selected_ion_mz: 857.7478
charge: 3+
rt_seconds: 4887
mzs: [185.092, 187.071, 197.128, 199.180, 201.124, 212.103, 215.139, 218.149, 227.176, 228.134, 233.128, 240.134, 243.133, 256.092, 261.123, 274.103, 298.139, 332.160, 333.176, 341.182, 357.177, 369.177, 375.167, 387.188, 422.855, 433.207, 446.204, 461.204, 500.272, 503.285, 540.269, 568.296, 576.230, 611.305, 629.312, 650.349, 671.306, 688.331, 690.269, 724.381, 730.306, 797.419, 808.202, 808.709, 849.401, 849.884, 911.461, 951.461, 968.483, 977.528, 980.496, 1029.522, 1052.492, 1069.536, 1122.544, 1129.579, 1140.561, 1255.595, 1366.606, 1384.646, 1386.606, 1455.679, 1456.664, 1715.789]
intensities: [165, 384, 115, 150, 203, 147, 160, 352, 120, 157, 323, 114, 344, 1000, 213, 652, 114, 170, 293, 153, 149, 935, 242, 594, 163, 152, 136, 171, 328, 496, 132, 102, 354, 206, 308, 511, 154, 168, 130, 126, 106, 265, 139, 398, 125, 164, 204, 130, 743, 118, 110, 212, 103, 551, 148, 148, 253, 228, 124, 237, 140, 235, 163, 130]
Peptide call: DASLIEINPYAEDATGNFFGLDAK
Confidence: firm, 99%
PTMs: none
Molecular formula: C115H171N27O40
Error: +1.5 ppm
Cleavages seen: 18 of 23
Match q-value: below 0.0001
Protein: Succinate--CoA ligase [ADP-forming] subunit beta, mitochondrial (LOC103507361, A0A1S3CXT8)
Position in protein: 232-255
Measured neutral mass: 2570.222 Da
Residues the ladder does not order: D1-A2, I7-N8, P9-Y10, G20-L21, A23-K24
Identified fragments: 256.09 -> b3-H2O, 369.18 -> b4-H2O, 968.48 -> y9, 274.10 -> b3, 387.19 -> b4, 1069.54 -> y10, 650.35 -> y6, 503.29 -> y5, 187.07 -> b2, 576.23 -> internal-PYAED, 218.15 -> y2, 243.13 -> internal-IE, 500.27 -> b5, 233.13 -> internal-PY-CO, 629.31 -> b6, 333.18 -> y3, 797.42 -> y7, 1140.56 -> y11, 375.17 -> internal-NPY, 1384.65 -> y13, 1455.68 -> y14, 1255.60 -> y12, 261.12 -> internal-PY, 611.31 -> b6-H2O, 911.46 -> y8, 201.12 -> y2-NH3, 461.20 -> internal-PYAE, 332.16 -> internal-PYA, 849.88 -> y16-NH3++, 215.14 -> internal-IE-CO, 228.13 -> internal-IN, 433.21 -> internal-FGLD, 199.18 -> internal-LI-CO, 357.18 -> internal-EIN, 212.10 -> internal-NP, 446.20 -> internal-NPYA, 951.46 -> y9-NH3, 1715.79 -> y16, 724.38 -> b7-H2O, 849.40 -> y16-H2O++, 227.18 -> internal-LI

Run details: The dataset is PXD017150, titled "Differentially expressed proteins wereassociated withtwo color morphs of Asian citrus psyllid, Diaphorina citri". Derived from Diaphorina citri. Enzyme used for proteolysis: trypsin. Run on Q Exactive.